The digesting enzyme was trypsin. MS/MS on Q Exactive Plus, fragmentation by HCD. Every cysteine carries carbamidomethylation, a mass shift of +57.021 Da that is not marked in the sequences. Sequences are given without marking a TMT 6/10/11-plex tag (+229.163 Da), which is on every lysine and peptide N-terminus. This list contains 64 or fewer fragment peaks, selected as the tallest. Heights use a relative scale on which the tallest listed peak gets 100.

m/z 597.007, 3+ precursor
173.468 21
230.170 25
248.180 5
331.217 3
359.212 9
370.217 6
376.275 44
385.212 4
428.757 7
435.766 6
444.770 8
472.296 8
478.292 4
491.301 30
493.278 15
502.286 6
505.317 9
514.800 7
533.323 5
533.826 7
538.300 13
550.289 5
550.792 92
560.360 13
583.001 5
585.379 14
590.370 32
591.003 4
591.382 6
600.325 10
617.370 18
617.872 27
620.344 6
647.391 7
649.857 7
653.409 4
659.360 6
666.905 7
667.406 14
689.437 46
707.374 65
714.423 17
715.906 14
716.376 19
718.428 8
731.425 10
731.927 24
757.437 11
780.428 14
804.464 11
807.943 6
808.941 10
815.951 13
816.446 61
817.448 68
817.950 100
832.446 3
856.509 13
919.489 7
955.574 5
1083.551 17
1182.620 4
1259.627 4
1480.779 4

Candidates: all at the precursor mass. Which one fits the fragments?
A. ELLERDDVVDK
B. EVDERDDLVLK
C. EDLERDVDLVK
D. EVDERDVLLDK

It's A: ELLERDDVVDK. Count of matched b and y ions: 19 for A, 4 for B, 5 for C and 6 for D.

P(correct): 0.99
Assigned peaks: 230.17 cleaved tag, 331.22 a1, 359.21 b1, 376.28 y1, 435.77 b5^2, 472.30 b2, 491.30 y2, 493.28 b6^2, 538.30 y7^2, 550.79 b7^2, 585.38 b3, 590.37 y3, 591.00 precursor-18^3, 600.33 b8^2, 649.86 b9^2, 659.36 y9^2, 689.44 y4, 707.37 b10^2, 714.42 b4, 715.91 y10^2, 804.46 y5, 919.49 y6, 1083.55 b7-17, 1182.62 b8-17